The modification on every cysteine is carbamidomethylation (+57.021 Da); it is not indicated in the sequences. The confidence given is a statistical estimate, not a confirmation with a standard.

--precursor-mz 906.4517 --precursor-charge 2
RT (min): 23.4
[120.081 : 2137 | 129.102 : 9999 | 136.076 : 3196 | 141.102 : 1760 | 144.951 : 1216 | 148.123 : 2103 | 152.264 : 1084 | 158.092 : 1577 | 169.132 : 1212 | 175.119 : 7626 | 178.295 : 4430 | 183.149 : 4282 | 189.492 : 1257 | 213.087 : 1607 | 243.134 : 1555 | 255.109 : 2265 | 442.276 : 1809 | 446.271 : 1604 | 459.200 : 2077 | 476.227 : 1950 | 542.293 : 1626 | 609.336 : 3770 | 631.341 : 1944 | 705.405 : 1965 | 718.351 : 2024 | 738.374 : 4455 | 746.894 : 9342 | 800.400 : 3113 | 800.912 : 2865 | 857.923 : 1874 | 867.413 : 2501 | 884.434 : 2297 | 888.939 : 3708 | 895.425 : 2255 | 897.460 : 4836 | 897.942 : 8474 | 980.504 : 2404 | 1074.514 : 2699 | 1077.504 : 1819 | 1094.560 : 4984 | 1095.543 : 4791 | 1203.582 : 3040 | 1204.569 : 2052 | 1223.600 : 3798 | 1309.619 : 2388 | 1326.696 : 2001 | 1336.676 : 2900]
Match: GFDRIENLEEYTGLR
Probability: 99%
Mods: none
Formula: C79H122N22O27
Calculated mass: 1810.8850 Da
Error: +2.1 ppm
Intensity explained: 54%
Backbone bonds with an ion: 10 of 14
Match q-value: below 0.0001
Neutral mass: 1810.889 Da
Order not shown by the fragments: G1-D3, T12-L14
Labelled peaks:
  120.081 F immonium
  136.076 Y immonium
  158.092 y1-NH3
  175.119 y1
  243.134 int(IE)
  446.271 y4
  459.200 b4-NH3
  476.227 b4
  609.336 y5
  718.351 b6
  738.374 y6
  746.894 y12++
  867.413 y7
  897.460 parent-H2O++
  897.942 parent-NH3++
  980.504 y8
  1074.514 b9
  1077.504 y9-NH3
  1094.560 y9
  1203.582 b10
  1223.600 y10
  1336.676 y11

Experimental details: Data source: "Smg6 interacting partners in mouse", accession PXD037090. The origin of the sample is Mus musculus. Recorded for this sample: material: chromatoid body from testis; genotype: control (Smg6 floxed, Ngn3-Cre negative); extract: DDX4 immunoprecipitation (chromatoid body isolation). The proteins underwent trypsin digestion. Measured on LTQ Orbitrap Elite (HCD).